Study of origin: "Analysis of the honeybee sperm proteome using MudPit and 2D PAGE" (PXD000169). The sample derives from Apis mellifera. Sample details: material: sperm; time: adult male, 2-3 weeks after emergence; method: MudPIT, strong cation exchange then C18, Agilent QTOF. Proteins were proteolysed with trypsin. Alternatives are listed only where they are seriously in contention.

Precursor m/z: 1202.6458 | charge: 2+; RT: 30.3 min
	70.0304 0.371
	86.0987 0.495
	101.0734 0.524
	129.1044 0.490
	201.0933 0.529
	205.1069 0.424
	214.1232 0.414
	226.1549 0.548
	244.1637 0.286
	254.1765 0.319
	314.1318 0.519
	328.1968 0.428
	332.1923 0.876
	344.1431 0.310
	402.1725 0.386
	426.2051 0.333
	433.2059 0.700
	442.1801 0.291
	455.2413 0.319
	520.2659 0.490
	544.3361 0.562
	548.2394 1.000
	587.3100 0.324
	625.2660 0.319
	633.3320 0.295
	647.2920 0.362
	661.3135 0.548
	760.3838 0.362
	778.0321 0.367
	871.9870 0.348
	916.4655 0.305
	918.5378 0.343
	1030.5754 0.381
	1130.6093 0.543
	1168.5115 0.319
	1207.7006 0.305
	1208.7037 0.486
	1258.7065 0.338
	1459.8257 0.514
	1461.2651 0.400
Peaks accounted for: 332.1923 -> y3 | 544.3361 -> y5 | 918.5378 -> y8 | 1130.6093 -> y10 | 1258.7065 -> y11 | 871.9870 -> y17(2+) | 1030.5754 -> y20(2+) | 344.1431 -> b3 | 548.2394 -> b5 | 661.3135 -> b6 | 760.3838 -> b7 | 129.1044 -> y1-H2O | 433.2059 -> IDGF internal | 101.0734 -> Q immonium
Peptide candidates:
* DIDGFLVGGASLKPDFVQIVNAK with an M+1 precursor, strong, 90%
Modifications: none | Elemental formula: C110H175N27O33 | Monoisotopic mass: 2402.2846 Da | Backbone bonds with an ion: 9 of 22 | Source protein: Triosephosphate isomerase (Tpi, A4ZXC4) | Residues: 224-246 | Species: Apis mellifera | Precursor neutral mass: 2403.277 Da (M+1 peak)